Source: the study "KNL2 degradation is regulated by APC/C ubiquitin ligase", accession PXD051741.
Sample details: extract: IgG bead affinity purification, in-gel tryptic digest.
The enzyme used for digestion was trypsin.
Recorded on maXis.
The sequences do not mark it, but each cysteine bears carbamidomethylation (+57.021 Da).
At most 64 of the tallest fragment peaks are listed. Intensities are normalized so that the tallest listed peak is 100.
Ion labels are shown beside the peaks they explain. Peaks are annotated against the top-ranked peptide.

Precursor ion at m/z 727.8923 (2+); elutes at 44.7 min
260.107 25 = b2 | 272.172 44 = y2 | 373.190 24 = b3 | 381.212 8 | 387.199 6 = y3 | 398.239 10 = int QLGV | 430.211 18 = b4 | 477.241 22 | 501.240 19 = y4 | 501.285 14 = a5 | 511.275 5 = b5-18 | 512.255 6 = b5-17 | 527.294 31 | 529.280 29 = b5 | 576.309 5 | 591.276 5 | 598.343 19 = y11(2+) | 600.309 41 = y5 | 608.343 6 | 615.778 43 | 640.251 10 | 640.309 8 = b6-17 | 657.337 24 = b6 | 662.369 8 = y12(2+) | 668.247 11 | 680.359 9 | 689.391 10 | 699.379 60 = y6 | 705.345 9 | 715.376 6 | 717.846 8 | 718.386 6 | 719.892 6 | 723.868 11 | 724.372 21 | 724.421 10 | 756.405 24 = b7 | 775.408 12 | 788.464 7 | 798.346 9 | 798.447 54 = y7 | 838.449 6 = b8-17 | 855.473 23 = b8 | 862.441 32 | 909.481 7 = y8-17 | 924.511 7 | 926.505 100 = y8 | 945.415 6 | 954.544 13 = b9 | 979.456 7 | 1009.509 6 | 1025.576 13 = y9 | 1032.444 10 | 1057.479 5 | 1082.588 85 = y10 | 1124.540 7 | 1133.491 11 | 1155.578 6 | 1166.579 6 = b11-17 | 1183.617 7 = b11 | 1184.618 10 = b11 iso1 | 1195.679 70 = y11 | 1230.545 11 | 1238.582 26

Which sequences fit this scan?
MQLGVQVVVNDPR (99%)

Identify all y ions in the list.
y2, y3, y4, y5, y6, y7, y8, y9, y10, y11 and y12.